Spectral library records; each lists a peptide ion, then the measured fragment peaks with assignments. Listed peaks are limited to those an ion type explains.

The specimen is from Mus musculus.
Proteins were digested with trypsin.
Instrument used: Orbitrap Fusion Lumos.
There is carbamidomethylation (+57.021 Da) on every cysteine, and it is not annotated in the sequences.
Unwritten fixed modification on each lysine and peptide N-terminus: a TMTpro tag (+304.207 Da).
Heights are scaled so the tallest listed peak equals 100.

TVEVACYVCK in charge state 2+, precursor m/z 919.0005
634.37;100 "b3"
733.44;82 "b4"
611.35;76 "y2"
406.26;72 "b1"
804.48;52 "b5"
305.22;48 "intact tag"
964.51;44 "b6"
451.32;44 "y1"
1033.52;36 "y5"
606.38;32 "a3"
505.33;30 "b2"
710.42;24 "y3"
705.45;22 "a4"
1104.56;21 "y6"
Confidence in the match: 99%

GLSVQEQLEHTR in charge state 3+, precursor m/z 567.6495
562.36;100 "b3"
101.07;47 "imm Q"
544.34;40 "b3-H2O"
475.32;36 "b2"
661.43;34 "b4"
783.42;30 "y6"
542.27;26 "y4"
110.07;26 "imm H"
655.36;26 "y5"
413.23;25 "y3"
175.12;24 "y1"
362.24;21 "b1"
912.45;20 "y7"
1023.48;16 "y8-NH3"
766.39;14 "y6-NH3"
534.36;12 "a3"
633.43;12 "a4"
789.48;11 "b5"
643.41;11 "b4-H2O"
396.20;11 "y3-NH3"
305.22;11 "intact tag"
102.06;10 "imm E"
1040.51;10 "y8"
276.17;9 "y2"
228.13;8 "internal VQ"
447.33;8 "a2"
894.45;6 "y7-H2O"
200.14;5 "internal VQ-CO"
240.10;5 "internal QE-H2O"
258.11;5 "internal QE"
Confidence in the match: 99%

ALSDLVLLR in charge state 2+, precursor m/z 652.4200
613.44;100 "y5"
175.12;84 "y1"
691.40;63 "b4"
804.48;43 "b5"
903.55;26 "b6"
305.22;15 "intact tag"
376.25;15 "b1"
158.09;15 "y1-NH3"
928.58;12 "y8"
815.51;11 "y7"
384.26;10 "y3-NH3"
271.18;10 "y2-NH3"
213.16;10 "internal LV"
728.47;9 "y6"
489.34;9 "b2"
316.15;8 "internal LSD"
112.09;8 "imm R-NH3"
401.29;8 "y3"
326.25;7 "internal LVL"
1016.64;7 "b7"
415.22;7 "internal SDLV"
288.20;7 "y2"
500.36;7 "y4"
429.23;5 "internal LSDL"
348.26;5 "a1"
576.37;4 "b3"
Confidence in the match: 99%

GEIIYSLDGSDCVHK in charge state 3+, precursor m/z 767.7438
717.45;100 "b4"
604.37;99 "b3"
588.38;80 "y2"
451.32;69 "y1"
110.07;48 "imm H"
136.08;48 "imm Y"
491.28;46 "b2"
294.69;42 "y2++"
880.51;30 "b5"
967.54;22 "b6"
305.22;21 "intact tag"
576.38;15 "a3"
949.54;15 "b6-H2O"
687.45;12 "y3"
1195.66;10 "b8"
1106.56;9 "y7"
847.48;9 "y4"
1221.60;9 "y8"
689.46;8 "a4"
362.24;7 "b1"
463.29;6 "a2"
1421.70;6 "y10"
939.55;6 "a6"
251.10;6 "internal YS"
962.50;5 "y5"
375.12;5 "internal DGSD"
1062.62;5 "b7-H2O"
479.22;5 "internal YSLD"
173.13;5 "internal SL-CO"
1334.66;5 "y9"
852.52;4 "a5"
711.36;4 "y10++"
201.12;4 "internal SL"
1454.75;4 "b11"
316.15;4 "internal SLD"
276.07;4 "internal DC"
Confidence in the match: 99%

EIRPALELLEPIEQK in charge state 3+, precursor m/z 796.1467
451.32;100 "y1"
734.94;87 "b10++"
579.38;83 "y2"
708.43;70 "y3"
783.46;61 "b11++"
670.42;55 "b9++"
Confidence in the match: 99%